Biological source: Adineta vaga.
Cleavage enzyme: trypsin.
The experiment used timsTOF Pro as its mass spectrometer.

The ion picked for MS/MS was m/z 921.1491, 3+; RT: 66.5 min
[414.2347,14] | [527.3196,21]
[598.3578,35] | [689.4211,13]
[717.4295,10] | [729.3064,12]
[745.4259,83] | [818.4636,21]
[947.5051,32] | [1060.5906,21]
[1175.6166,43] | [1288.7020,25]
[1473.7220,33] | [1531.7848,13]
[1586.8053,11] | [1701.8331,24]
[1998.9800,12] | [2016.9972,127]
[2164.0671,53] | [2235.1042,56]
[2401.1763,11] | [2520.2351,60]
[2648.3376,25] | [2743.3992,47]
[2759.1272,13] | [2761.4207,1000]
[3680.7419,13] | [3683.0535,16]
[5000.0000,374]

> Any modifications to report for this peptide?
No modifications to list.

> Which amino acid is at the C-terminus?
K, that is, lysine.

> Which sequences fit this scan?
LKGDIAFPSATENEIDIEEAKELTK
Assignment confidence: very high, 99%

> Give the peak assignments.
| m/z | ion |
|---|---|
| 2761.4207 | p |
| 2016.9972 | y18 |
| 745.4259 | b7 |
| 2520.2351 | y23 |
| 2235.1042 | y20 |
| 2164.0671 | y19 |
| 1175.6166 | y10 |
| 598.3578 | b6 |
| 1473.7220 | b14 |
| 947.5051 | y8 |
| 1288.7020 | y11 |
| 2648.3376 | y24 |
| 1701.8331 | b16 |
| 1060.5906 | y9 |
| 527.3196 | b5 |
| 818.4636 | y7 |
| 414.2347 | b4 |
| 689.4211 | y6 |
| 1531.7848 | y13 |
| 1998.9800 | y18-H2O |
| 1586.8053 | b15 |
| 2401.1763 | b22 |
| 717.4295 | a7 |